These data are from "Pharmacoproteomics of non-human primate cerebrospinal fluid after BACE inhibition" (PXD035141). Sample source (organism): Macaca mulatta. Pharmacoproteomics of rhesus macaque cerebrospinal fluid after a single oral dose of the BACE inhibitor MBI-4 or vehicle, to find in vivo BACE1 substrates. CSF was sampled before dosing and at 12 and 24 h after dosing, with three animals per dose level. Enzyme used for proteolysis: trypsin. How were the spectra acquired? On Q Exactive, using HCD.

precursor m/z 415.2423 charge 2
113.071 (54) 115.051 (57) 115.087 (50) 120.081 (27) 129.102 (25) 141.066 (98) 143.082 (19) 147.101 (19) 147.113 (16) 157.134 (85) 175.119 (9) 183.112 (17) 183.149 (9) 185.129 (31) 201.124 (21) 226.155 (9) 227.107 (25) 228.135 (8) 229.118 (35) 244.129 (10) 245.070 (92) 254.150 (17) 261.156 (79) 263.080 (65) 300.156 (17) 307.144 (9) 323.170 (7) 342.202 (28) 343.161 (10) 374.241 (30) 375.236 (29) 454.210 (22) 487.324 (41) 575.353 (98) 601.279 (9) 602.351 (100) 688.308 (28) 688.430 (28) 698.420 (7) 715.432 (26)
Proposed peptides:
1. [+43.0058]-ALDLINK, probability 0.85
Mods: carbamylation on the N-terminus | Monoisotopic mass: 828.4705 Da | Precursor error: -0.6 ppm | Matched intensity: 32% | Cleavages seen: 6 of 6 | Order not fixed by the main ion series: none
Assignments:
113.071 (54)[n/a] 115.051 (57)[b1] 115.087 (50)[n/a] 120.081 (27)[n/a] 129.102 (25)[y1-H2O] 141.066 (98)[n/a] 143.082 (19)[n/a] 147.101 (19)[n/a] 147.113 (16)[y1] 157.134 (85)[n/a] 175.119 (9)[n/a] 183.112 (17)[n/a] 183.149 (9)[n/a] 185.129 (31)[n/a] 201.124 (21)[n/a] 226.155 (9)[n/a] 227.107 (25)[n/a] 228.135 (8)[b2] 229.118 (35)[n/a] 244.129 (10)[y2-NH3] 245.070 (92)[n/a] 254.150 (17)[n/a] 261.156 (79)[y2] 263.080 (65)[n/a] 300.156 (17)[n/a] 307.144 (9)[n/a] 323.170 (7)[n/a] 342.202 (28)[internal LDL] 343.161 (10)[b3] 374.241 (30)[y3] 375.236 (29)[n/a] 454.210 (22)[n/a] 487.324 (41)[y4] 575.353 (98)[n/a] 601.279 (9)[n/a] 602.351 (100)[y5] 688.308 (28)[n/a] 688.430 (28)[n/a] 698.420 (7)[n/a] 715.432 (26)[y6]